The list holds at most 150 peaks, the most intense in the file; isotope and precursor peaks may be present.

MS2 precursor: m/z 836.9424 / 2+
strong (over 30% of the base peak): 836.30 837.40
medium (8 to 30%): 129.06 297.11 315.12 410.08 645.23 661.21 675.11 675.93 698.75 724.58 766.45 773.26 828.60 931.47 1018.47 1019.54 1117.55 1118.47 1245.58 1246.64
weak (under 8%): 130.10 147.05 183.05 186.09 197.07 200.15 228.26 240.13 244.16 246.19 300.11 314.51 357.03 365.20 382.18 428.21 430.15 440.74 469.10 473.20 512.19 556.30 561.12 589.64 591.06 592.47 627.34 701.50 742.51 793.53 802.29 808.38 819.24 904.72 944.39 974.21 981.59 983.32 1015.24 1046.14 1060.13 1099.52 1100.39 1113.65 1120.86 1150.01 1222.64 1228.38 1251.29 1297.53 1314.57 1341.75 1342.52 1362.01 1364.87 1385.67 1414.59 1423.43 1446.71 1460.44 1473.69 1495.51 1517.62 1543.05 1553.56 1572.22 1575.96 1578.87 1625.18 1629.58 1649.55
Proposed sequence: EANIQVSEGDTVLAVK (confidence 99%)
Molecular formula: C71H121N19O27
Theoretical neutral mass: 1671.8679 Da
Error: +1.4 ppm
Share of listed intensity explained: 29%
Protein: Ubiquitin-like domain-containing protein (XELAEV_18041690mg, A0A974H5N2)
Location: 12-27
Species: Xenopus laevis
Order not shown by the fragments: E1-N3, G9-V12, L13-A14
Ion assignments: 129.06 y(1)-H2O, 147.05 y(1), 183.05 b(2)-H2O, 246.19 y(2), 297.11 b(3)-H2O, 300.11 y(3)-NH3, 315.12 b(3), 410.08 b(4)-H2O, 428.21 b(4), 430.15 y(4), 556.30 b(5), 627.34 a(6), 742.51 b(7), 802.29 y(8), 931.47 y(9), 1018.47 y(10), 1019.54 y(10) isotope, 1099.52 y(11)-H2O, 1117.55 y(11), 1118.47 y(11) isotope, 1245.58 y(12), 1246.64 y(12) isotope, 1341.75 y(13)-NH3

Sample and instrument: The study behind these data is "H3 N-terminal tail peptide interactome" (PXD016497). The analysed material came from Xenopus laevis. Sample conditions: material: egg extract; extract: biotinylated H3.3 N-terminal tail peptide pull-down, streptavidin beads. The digestion used trypsin. Precursors were fragmented using HCD; instrument: Orbitrap Fusion. Fragments were measured at unit resolution, so match them within 0.5 m/z.